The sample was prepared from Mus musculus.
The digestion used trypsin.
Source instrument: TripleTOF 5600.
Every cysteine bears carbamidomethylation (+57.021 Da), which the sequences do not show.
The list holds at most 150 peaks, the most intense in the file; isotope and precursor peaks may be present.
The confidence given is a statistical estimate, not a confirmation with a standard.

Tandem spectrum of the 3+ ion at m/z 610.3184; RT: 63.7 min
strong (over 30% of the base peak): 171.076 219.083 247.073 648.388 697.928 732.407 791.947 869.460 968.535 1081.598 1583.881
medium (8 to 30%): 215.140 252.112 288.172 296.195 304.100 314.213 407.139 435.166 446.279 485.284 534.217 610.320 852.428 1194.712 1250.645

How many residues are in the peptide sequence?
The peptide has 17 residues.

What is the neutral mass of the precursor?
Evaluating 3 × (m/z − 1.00728) gives 1827.933 Da.

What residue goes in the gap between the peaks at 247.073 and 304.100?
Measured gap 57.027 versus residue mass 57.021: a match to glycine (G).

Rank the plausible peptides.
DMGMVTILVHNTASALR - very high

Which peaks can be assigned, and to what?
TI internal = 215.140, a2 = 219.083, b2 = 247.073, HN internal = 252.112, b3 = 304.100, VTI internal = 314.213, y4 = 446.279, b5 = 534.217, prec^3+ = 610.320, y12^2+ = 648.388, y13^2+ = 697.928, y7 = 732.407, y15^2+ = 791.947, y8-17 = 852.428, y8 = 869.460, y9 = 968.535, y10 = 1081.598, y11 = 1194.712

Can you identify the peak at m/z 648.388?
m/z 648.388 is identified as y12^2+, representing the last 12 residues (TILVHNTASALR), charge 2+.

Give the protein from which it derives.
Bifunctional epoxide hydrolase 2 (Ephx2, P34914), residues 195 to 211.